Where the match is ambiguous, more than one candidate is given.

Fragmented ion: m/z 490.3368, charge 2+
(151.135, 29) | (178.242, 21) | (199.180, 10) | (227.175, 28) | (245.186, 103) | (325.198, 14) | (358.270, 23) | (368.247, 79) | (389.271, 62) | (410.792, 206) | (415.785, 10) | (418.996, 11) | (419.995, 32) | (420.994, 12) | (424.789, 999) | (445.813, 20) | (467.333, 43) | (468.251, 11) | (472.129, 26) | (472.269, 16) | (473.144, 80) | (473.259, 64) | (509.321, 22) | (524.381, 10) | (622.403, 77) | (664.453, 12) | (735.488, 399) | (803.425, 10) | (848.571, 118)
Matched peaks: 245.186 (y(2) +LL) | 358.270 (y(3) +L) | 325.198 (b(3) +APR) | 509.321 (b(5) +AL) | 622.403 (b(6) +L) | 735.488 (b(7) +L) | 368.247 (b(7)(2+)) | 848.571 (b(8) +L) | 424.789 (b(8)(2+)) | 227.175 (y(2)-H2O) | 415.785 (b(8)-H2O(2+)) | 664.453 (PRALLL internal)
Sequence: APRALLLLL (75%); ARPALLLLL (15%)
The evidence is split between these peptides.

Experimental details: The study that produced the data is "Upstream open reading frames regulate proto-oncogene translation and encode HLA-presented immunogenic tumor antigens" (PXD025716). Species sampled: Homo sapiens. The sample: material: CD34-enriched hematopoietic progenitor cells from mobilized blood; clinical group: benign (no hematological malignancy); extract: HLA class I peptides (W6/32 immunoaffinity); method: nano-LC-MS/MS, Orbitrap Fusion Lumos, CID, positive. These peptides were analyzed without prior protease digestion. For these spectra the fragmentation method was CID.